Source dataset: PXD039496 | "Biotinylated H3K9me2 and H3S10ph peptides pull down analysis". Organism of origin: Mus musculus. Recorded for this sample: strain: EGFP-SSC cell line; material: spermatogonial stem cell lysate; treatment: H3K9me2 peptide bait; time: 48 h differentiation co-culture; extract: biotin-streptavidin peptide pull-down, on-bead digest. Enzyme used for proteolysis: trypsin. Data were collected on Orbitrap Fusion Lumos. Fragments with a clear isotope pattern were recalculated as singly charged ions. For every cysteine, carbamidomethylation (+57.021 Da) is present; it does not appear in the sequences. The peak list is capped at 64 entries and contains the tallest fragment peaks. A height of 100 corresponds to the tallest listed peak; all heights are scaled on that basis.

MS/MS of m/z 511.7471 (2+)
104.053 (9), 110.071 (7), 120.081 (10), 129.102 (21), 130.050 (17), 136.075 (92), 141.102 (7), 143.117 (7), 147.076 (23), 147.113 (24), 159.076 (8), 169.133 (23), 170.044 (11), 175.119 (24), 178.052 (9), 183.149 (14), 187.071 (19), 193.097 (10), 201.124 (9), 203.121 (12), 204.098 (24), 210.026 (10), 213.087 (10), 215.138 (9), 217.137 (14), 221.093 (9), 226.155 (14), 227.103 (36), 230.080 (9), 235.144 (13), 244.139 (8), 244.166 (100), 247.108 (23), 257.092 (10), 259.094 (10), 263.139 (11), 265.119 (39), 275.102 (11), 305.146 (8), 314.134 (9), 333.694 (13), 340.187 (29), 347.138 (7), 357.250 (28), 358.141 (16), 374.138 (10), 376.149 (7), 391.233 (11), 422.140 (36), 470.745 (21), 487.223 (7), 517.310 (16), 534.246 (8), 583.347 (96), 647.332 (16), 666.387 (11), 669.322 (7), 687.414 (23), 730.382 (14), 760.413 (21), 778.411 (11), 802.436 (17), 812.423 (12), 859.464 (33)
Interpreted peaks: imm. M (104.053); y1-H2O (129.102); imm. Y (136.075); y1 (147.113); y2-H2O (226.155); y2 (244.166); a2 (265.119); b2-H2O (275.102); PEL internal (340.187); y3 (357.250); M[Oxidation]PE internal (374.138); b3-CH4SO (376.149); b3-H2O (422.140); M[Oxidation]PEL internal (487.223); y5 (583.347); y6-CH4SO (666.387); y6 (730.382)
First choice: EYM[Oxidation]PELPK
Estimated probability: 0.99
Also possible: none
Elemental formula: C46H71N9O15S
Calculated mass: 1021.4790 Da
Cleavages seen: 5 of 7
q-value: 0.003
Species: Mus musculus
Measured neutral mass: 1021.480 Da
Residues whose order the peaks leave open: E1-Y2, P4-E5